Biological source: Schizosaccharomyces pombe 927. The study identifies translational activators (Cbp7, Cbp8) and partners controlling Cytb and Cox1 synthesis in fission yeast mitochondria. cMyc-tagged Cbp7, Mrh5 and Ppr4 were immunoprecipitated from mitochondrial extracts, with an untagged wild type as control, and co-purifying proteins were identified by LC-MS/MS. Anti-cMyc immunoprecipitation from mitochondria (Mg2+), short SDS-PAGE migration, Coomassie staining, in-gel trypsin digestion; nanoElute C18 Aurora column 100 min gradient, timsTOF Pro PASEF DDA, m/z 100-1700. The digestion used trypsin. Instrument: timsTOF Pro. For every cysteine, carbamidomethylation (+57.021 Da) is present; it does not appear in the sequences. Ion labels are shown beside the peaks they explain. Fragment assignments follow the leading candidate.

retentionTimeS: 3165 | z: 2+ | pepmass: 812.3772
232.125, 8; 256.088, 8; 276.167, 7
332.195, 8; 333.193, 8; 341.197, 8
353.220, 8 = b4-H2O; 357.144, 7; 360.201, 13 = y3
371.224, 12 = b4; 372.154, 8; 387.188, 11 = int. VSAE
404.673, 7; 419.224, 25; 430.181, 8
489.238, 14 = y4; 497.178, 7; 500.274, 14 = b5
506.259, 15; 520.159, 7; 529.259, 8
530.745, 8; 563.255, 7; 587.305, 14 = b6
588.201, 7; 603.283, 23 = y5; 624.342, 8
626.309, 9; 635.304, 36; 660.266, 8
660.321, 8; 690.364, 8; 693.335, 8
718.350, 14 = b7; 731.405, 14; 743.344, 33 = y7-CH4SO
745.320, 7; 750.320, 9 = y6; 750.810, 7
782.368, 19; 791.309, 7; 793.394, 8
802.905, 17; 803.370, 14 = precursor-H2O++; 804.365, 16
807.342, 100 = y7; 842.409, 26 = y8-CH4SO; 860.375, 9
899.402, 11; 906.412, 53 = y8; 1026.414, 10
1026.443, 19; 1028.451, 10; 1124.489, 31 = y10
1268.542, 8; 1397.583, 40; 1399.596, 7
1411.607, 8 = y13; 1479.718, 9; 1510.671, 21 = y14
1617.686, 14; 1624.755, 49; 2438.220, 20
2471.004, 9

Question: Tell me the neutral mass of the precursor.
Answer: A neutral mass of 1622.740 Da follows from (m/z − 1.00728) × 2.

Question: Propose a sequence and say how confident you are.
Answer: LVSAESMVGM(ox)NENAR [firm]

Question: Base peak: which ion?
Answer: The peak at m/z 807.342 is the ion y7, which here means the last 7 residues (GMNENAR), charge 1+.

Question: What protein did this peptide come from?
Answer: Vesicular-fusion protein sec18 (sec18, Q9P7Q4), residues 616 to 630.

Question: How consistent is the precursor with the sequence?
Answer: Error +0.4 ppm vs. calculated m/z 812.3769.